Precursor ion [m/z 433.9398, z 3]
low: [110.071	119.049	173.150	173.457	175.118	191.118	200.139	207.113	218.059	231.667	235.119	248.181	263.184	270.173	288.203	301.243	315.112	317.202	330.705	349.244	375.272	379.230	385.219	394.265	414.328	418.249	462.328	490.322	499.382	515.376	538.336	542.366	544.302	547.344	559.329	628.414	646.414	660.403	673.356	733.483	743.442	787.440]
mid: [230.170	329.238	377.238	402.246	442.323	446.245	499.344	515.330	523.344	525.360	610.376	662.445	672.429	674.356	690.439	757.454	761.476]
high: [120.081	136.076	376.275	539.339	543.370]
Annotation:
120.08 imm(F)
136.08 imm(Y)
230.17 intact tag
270.17 y(2)(2+)
301.24 a(1)
329.24 b(1)
376.28 y(1)
414.33 a(2)
442.32 b(2)
515.38 a(3)
525.36 b(3)-18
539.34 y(2)
543.37 b(3)
610.38 y(3)
662.45 a(4)
672.43 b(4)-18
690.44 b(4)
733.48 a(5)
761.48 b(5)
Proposed peptide: (+229.16)-VLTFAYK(+229.16) [99%]
Molecular formula: C58[13C]8H104N10[15N]2O14
Precursor mass error: -2.2 ppm
Explained intensity: 70%
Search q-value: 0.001
Protein match: Tripeptidyl-peptidase 2 (TPP2, P29144)
Observed mass: 1298.798 Da

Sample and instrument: The sample under study is from Homo sapiens. Experimental condition: material: sperm from semen; clinical group: normal. The protease used was trypsin. Tandem mass spectra were obtained on Orbitrap Fusion by means of HCD fragmentation.